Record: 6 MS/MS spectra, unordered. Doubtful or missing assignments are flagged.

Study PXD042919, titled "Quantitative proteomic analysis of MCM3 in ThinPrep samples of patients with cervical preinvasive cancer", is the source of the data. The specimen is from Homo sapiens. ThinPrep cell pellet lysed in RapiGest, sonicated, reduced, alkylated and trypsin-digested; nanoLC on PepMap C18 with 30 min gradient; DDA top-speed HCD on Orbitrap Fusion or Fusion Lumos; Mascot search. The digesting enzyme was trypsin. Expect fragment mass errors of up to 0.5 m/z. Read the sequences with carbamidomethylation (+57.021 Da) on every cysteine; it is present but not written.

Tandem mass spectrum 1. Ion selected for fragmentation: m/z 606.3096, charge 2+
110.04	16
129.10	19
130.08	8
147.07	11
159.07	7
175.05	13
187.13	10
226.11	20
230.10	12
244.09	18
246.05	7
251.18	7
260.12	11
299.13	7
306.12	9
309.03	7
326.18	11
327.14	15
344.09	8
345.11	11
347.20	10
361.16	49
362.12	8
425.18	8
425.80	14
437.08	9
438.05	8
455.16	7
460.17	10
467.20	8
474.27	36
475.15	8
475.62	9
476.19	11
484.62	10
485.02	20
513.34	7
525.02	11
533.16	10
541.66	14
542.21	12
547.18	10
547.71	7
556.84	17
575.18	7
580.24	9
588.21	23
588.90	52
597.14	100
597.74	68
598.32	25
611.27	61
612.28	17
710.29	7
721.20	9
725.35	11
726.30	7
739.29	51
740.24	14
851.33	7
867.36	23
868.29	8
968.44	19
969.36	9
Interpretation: ENTQQHITAR[Methyl]
Conf.: low
Peaks accounted for: 260.12 y2 +AR[Methyl], 361.16 y3 +T, 474.27 y4 +I, 611.27 y5 +H, 306.12 y5++, 739.29 y6 +Q, 867.36 y7 +Q, 968.44 y8 +T, 244.09 b2 +EN, 345.11 b3 +T, 851.33 b7, 344.09 y3-NH3, 425.18 y7-H2O++, 327.14 b3-H2O, 455.16 b4-H2O, 721.20 b6-NH3, 710.29 a6, 597.14 parent-H2O++, 110.04 immonium H, 362.12 y3 isotope, 475.15 y4 isotope, 612.28 y5 isotope, 740.24 y6 isotope, 868.29 y7 isotope, 969.36 y8 isotope

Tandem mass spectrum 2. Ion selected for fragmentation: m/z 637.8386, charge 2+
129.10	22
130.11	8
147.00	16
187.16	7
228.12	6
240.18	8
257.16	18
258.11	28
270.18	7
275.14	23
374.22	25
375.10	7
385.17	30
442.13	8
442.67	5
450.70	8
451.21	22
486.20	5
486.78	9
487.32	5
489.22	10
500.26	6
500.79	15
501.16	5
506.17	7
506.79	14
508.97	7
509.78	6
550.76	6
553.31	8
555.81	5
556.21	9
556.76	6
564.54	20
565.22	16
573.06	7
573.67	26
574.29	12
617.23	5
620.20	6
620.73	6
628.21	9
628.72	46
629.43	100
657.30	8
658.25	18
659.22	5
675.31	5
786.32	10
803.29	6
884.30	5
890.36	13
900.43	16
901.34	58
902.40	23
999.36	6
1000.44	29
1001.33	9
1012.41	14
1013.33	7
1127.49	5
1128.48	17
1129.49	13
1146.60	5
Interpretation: RLN[Deamidated]SGEKDVQK
Conf.: very high
Peaks accounted for: 147.00 y1 +K, 275.14 y2 +Q, 374.22 y3 +V, 489.22 y4 +D, 617.23 y5 +K, 803.29 y7 +GE, 890.36 y8 +S, 270.18 b2 +RL, 385.17 b3 +N[Deamidated], 658.25 b6 +SGE, 786.32 b7 +K, 901.34 b8 +D, 451.21 b8++, 1000.44 b9 +V, 500.79 b9++, 1128.48 b10 +Q, 257.16 y2-H2O, 258.11 y2-NH3, 550.76 y10-H2O++, 884.30 b8-NH3, 129.10 a1 or y1-H2O, 628.72 parent-H2O++, 375.10 y3 isotope, 659.22 b6 isotope, 902.40 b8 isotope, 1001.33 b9 isotope, 1129.49 b10 isotope

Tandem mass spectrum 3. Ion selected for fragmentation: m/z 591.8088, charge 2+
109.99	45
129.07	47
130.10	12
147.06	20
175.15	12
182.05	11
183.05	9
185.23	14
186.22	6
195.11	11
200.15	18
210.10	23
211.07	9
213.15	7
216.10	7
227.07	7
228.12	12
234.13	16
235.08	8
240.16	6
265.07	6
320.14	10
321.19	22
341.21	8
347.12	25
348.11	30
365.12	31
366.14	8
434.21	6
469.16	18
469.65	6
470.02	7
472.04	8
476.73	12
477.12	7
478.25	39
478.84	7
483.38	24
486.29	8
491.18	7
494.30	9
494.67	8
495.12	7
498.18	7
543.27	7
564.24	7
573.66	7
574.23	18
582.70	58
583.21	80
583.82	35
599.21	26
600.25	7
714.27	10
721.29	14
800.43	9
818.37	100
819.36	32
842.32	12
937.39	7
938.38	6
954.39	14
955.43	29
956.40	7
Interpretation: no reliable match

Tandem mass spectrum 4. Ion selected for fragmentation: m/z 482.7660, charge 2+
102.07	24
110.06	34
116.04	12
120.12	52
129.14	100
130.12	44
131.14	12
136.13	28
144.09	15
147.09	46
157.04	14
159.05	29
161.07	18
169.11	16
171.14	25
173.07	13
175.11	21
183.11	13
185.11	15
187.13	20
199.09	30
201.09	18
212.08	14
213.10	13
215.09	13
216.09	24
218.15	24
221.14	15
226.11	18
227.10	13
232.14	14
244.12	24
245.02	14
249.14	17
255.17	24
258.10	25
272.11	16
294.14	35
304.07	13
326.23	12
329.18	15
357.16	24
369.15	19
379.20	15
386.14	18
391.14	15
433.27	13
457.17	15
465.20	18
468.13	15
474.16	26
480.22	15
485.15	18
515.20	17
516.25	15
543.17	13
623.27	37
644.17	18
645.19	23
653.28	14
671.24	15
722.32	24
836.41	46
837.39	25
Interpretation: no confident match

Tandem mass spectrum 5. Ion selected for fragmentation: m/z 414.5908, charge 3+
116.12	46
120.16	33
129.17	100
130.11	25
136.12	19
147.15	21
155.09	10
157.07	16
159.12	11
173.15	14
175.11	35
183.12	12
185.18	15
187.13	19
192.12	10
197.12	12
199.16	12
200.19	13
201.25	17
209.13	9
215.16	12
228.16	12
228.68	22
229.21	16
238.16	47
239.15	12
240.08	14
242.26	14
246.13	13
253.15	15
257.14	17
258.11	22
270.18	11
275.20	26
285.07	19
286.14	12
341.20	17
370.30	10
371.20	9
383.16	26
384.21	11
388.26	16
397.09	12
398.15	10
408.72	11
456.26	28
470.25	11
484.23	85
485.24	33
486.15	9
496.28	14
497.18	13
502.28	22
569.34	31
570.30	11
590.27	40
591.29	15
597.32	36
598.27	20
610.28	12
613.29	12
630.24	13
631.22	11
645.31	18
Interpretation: E[Methyl]QLRAEILKK
Conf.: low
Lower-ranked matches: TLRLLWRQR (very low); EQLRAE[Methyl]ILKK (very low)
Peaks accounted for, taking the likeliest candidate: 147.15 y1 +K, 275.20 y2 +K, 388.26 y3 +L, 484.23 b8++, 129.17 y1-H2O, 116.12 a1

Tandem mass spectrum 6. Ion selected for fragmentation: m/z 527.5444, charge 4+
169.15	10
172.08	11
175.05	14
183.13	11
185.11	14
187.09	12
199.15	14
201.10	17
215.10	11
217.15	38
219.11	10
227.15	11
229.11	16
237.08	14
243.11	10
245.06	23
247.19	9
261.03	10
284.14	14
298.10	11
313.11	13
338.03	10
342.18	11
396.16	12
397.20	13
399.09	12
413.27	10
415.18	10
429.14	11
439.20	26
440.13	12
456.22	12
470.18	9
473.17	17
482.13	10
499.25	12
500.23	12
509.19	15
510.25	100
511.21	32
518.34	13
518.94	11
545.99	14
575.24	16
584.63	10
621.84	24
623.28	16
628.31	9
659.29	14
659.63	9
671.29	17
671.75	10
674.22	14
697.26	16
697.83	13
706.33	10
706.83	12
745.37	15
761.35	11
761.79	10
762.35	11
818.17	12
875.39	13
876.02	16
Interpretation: MLLDIKTRLEQE[Methyl]IATYR
Conf.: moderate
Lower-ranked matches: MLLDIKTRLE[Methyl]QEIATYR (very low); MLLDIKTR[Methyl]LEQEIATYR (very low)
Peaks accounted for, taking the likeliest candidate: 175.05 y1 +R, 338.03 y2 +Y, 439.20 y3 +T, 510.25 y4 +A, 623.28 y5 +I, 761.35 y12++, 818.17 y13++ +I, 875.39 y14++ +D, 245.06 b2 +ML, 473.17 b4 +LD, 671.29 b11++, 217.15 a2, 697.26 y11++ or b6-NH3, 511.21 y4 isotope